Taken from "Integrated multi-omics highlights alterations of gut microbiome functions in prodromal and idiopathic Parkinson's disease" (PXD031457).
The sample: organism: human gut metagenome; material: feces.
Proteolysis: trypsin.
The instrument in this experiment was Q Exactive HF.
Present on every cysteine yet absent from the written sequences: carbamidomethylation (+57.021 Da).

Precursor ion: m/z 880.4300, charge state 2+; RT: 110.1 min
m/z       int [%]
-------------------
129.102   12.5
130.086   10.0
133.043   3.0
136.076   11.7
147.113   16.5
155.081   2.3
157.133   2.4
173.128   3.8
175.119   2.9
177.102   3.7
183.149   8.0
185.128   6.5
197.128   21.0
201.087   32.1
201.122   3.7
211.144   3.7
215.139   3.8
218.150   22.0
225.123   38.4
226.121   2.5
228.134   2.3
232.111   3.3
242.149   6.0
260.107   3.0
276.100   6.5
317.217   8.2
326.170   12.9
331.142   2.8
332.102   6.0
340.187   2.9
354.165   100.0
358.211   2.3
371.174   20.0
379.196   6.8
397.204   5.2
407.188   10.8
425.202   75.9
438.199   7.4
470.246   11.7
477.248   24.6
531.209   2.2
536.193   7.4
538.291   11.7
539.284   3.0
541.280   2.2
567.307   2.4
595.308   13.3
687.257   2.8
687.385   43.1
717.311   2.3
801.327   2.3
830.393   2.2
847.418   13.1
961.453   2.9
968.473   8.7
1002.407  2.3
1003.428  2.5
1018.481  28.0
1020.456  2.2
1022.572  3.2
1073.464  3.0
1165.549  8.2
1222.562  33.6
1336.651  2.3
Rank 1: (pyro)-QLEALGFGNCPICVAK
Certainty: 99%
Chemical formula: C77H122N20O23S2; Monoisotopic mass: 1758.8433 Da; Error: +1.2 ppm; Bonds covered: 13 of 15; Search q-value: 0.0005; Observed mass: 1758.845 Da; Order not fixed by the main ion series: Q1-L2, P11-I12
Interpreted peaks:
129.102,y1-H2O
130.086,y1-NH3
133.043,imm. C(cam)
147.113,y1
157.133,int AL-CO
183.149,int PI-CO
185.128,int AL
197.128,a2
201.087,int EA
201.122,y2-NH3
211.144,int PI
218.150,y2
225.123,b2
232.111,int CV-CO
242.149,int ALG
260.107,int CV
317.217,y3
326.170,a3
331.142,int CVA
332.102,int GNC
354.165,b3
371.174,int CPI
397.204,a4
407.188,b4-H2O
425.202,b4
470.246,int PICV
477.248,y4
531.209,int CPIC
538.291,b5
541.280,int PICVA
567.307,a6
595.308,b6
687.385,y6
830.393,y7-NH3
847.418,y7
961.453,y8
1018.481,y9
1073.464,b10
1165.549,y10
1222.562,y11